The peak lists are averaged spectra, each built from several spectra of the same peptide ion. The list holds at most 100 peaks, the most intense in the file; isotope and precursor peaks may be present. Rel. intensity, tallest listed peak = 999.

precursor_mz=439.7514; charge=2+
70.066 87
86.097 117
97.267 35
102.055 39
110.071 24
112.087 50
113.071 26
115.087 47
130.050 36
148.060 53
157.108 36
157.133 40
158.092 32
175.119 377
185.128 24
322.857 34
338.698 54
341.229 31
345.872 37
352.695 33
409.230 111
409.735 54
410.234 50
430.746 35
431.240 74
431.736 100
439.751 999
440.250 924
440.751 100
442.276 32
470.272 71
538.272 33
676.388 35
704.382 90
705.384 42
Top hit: LAREPHR
How sure: 95%
Other contenders: none in contention
Molecular formula: C37H63N15O10 | Matched intensity: 88% | Cleavages seen: 4 of 6 | Order taken from the database: L1-A2, P5-H6
What each peak is: {"175.119": "y1", "409.230": "y3", "538.272": "y4", "185.128": "b2", "341.229": "b3", "470.272": "b4", "704.382": "b6", "352.695": "b6++", "157.108": "y1-H2O", "158.092": "y1-NH3", "157.133": "a2", "442.276": "a4", "676.388": "a6", "430.746": "parent-H2O++", "431.240": "parent-NH3++", "439.751": "parent++", "70.066": "imm P", "86.097": "imm L/I", "102.055": "imm E", "110.071": "imm H", "112.087": "imm R-NH3", "410.234": "y3 M+1", "440.250": "parent++ M+1", "440.751": "parent++ M+2", "705.384": "b6 M+1"}

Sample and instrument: Source species: Escherichia coli. The spectra were recorded with HCD fragmentation.